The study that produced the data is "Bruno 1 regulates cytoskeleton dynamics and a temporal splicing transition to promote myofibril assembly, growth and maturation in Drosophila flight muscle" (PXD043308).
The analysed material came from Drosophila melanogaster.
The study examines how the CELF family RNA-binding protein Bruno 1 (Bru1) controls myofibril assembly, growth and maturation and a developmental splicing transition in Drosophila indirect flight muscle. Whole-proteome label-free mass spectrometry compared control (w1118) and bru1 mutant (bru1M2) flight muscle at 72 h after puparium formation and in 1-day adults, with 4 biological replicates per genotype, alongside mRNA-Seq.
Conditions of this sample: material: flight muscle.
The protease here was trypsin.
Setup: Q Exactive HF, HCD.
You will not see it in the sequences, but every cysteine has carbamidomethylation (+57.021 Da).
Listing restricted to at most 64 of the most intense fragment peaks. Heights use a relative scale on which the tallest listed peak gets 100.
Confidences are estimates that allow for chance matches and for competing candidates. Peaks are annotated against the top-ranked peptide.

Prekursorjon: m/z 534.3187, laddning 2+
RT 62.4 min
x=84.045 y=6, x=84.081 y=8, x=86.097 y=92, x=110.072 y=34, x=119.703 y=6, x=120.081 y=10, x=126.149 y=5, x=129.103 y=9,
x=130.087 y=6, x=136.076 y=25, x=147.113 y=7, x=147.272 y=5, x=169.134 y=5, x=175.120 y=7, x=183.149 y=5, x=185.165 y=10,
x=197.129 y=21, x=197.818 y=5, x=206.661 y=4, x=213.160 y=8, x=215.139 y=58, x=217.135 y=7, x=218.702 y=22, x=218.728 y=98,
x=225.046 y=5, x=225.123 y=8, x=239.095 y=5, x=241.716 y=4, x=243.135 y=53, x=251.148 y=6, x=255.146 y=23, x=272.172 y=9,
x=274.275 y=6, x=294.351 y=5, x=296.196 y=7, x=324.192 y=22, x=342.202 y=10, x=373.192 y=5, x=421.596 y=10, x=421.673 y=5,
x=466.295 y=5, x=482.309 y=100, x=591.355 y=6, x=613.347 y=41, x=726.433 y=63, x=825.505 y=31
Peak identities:
mz,ion
175.120,y1
272.172,y2
482.309,y4
613.347,y5
726.433,y6
825.505,y7
243.135,b2
342.202,b3
255.146,y2-NH3
225.123,b2-H2O
324.192,b3-H2O
215.139,a2
185.165,int(LV-CO)
213.160,int(LV)
84.045,imm(E-H2O)
86.097,imm(L/I)
Shortlist: {"ELVLMPLPR": "very strong"}
Error: +1.8 ppm | Explained intensity: 61% | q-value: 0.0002 | Protein: Terribly reduced optic lobes, isoform BD (trol, A0ACD4DAU3) | Position in protein: 3365-3373 | Order not shown by the fragments: E1-L2, P6-L7